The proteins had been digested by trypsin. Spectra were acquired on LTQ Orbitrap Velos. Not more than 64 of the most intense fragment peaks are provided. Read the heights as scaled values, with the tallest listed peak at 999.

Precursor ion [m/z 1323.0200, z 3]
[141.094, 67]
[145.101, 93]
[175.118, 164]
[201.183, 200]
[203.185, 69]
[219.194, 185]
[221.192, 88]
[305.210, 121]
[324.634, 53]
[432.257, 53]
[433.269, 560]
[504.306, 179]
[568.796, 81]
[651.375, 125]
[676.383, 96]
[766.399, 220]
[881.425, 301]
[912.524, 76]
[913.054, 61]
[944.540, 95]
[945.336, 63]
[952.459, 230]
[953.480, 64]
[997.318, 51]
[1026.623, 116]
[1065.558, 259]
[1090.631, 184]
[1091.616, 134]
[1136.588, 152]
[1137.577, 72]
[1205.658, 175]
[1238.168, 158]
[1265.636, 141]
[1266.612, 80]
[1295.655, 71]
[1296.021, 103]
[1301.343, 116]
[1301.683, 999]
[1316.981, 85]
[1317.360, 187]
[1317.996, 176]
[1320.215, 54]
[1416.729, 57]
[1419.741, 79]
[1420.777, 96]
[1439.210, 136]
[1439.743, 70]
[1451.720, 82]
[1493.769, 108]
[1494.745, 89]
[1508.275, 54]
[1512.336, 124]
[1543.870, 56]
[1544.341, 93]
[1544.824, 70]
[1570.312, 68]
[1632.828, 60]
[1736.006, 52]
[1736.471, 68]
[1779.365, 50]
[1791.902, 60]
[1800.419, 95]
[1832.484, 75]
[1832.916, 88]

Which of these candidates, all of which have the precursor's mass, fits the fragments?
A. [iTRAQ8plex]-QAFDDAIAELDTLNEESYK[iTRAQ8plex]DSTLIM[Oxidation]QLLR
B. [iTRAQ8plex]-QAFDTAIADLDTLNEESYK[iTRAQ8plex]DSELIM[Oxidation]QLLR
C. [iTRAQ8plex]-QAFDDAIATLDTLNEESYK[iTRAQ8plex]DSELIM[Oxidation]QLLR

The answer is A. Ion types: b and y; matched: 17 for A, 6 for B and 11 for C.

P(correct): 0.99
Fragment matches: 175.12 = y1 | 305.21 = tag ion | 433.27 = b1 | 504.31 = b2 | 651.38 = b3 | 676.38 = y5 | 766.40 = b4 | 881.43 = b5 | 912.52 = y13-CH4SO++ | 944.54 = y13++ | 952.46 = b6 | 1026.62 = y9-CH4SO | 1065.56 = b7 | 1090.63 = y9 | 1136.59 = b8 | 1205.66 = y10 | 1265.64 = b9 | 1301.68 = parent-CH4SO+++ | 1317.36 = parent-NH3+++ | 1439.21 = b20++ | 1493.77 = b11 | 1508.28 = y23++